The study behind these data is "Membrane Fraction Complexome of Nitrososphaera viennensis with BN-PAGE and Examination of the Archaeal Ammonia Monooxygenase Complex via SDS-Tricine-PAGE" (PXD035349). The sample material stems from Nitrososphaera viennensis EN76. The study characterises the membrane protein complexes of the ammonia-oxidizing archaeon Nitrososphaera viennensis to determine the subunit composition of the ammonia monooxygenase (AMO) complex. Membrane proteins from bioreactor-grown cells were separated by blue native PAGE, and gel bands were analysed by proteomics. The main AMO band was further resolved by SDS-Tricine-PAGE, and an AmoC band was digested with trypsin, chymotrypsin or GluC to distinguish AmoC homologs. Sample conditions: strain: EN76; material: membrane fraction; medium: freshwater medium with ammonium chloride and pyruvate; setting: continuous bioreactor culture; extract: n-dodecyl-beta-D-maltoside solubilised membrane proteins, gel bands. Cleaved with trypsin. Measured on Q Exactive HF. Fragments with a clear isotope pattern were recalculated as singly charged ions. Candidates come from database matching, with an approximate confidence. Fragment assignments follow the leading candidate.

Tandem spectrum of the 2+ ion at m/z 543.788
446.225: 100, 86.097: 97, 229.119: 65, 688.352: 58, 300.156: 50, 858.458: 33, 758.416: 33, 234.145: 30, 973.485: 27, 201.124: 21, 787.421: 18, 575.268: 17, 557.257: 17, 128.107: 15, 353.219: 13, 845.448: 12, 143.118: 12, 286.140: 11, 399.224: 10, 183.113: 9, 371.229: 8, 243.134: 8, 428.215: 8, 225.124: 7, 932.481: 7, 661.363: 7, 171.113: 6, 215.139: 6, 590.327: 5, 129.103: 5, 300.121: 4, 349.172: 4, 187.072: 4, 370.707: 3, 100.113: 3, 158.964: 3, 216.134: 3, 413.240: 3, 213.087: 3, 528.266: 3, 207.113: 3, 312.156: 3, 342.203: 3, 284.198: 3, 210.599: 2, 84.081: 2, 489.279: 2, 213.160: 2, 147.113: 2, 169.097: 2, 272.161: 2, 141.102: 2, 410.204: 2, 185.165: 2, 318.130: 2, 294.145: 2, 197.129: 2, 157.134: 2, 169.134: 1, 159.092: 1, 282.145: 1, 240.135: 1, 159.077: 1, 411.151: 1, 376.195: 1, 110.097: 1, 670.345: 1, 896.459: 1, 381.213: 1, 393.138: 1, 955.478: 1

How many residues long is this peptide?
Residue count: 10.

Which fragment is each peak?
147.113 -> y_1 | 234.145 -> y_2 | 349.172 -> y_3 | 446.225 -> y_4 | 575.268 -> y_5 | 688.352 -> y_6 | 787.421 -> y_7 | 858.458 -> y_8 | 973.485 -> y_9 | 229.119 -> b_2 | 300.156 -> b_3 | 399.224 -> b_4 | 129.103 -> y_1-H2O | 216.134 -> y_2-H2O | 428.215 -> y_4-H2O | 557.257 -> y_5-H2O | 670.345 -> y_6-H2O | 955.478 -> y_9-H2O | 282.145 -> b_3-H2O | 381.213 -> b_4-H2O | 201.124 -> a_2 | 272.161 -> a_3 | 371.229 -> a_4 | 143.118 -> internal AV-CO | 159.077 -> internal DA-CO | 171.113 -> internal AV | 185.165 -> internal VL-CO | 187.072 -> internal DA | 213.087 -> internal PD | 213.160 -> internal VL | 215.139 -> internal LE-CO | 225.124 -> internal LE-H2O | 243.134 -> internal LE | 284.198 -> internal AVL | 286.140 -> internal DAV | 300.121 -> internal PDS | 342.203 -> internal VLE | 413.240 -> internal AVLE | 84.081 -> immonium K-NH3 | 86.097 -> immonium L/I

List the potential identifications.
IDAVLEPDSK [99%]

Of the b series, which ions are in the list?
b2, b3 and b4.

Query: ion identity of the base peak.
Peak at m/z 446.225, assigned y_4: the last 4 residues (PDSK), charge 1+.